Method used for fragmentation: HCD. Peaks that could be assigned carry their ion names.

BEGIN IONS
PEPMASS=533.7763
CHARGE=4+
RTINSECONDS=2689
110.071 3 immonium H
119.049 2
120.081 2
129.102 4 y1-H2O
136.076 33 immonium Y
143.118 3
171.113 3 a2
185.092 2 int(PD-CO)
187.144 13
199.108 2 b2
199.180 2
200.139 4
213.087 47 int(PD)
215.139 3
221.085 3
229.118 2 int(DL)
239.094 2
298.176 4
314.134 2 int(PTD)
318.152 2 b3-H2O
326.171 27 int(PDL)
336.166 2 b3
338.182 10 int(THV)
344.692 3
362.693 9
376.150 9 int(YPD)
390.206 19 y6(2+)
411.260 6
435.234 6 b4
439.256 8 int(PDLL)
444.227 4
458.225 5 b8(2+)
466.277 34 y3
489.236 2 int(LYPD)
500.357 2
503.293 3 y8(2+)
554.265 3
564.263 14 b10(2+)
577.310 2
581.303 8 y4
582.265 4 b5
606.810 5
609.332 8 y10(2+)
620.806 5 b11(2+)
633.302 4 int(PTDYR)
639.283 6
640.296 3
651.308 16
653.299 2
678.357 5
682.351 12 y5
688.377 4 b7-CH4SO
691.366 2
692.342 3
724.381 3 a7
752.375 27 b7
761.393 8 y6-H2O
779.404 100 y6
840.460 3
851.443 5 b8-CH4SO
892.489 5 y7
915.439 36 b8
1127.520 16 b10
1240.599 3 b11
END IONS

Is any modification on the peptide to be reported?
Yes; oxidation on M5.

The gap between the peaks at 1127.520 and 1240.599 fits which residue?
The separation is 113.079, consistent with leucine or isoleucine (L/I) at residue mass 113.084.

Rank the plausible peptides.
PTHVM(ox)GLYPDLLPTDYRK [99%]

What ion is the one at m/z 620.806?
That peak, m/z 620.806, is b11(2+): the first 11 residues (PTHVMGLYPDL), charge 2+.

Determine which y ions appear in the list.
y3, y4, y5, y6, y7, y8 and y10.

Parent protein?
Vam6/Vps39-like protein (VPS39, Q96JC1), residues 376 to 393.

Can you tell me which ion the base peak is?
The identity of the m/z 779.404 peak is y6: the last 6 residues (PTDYRK), charge 1+.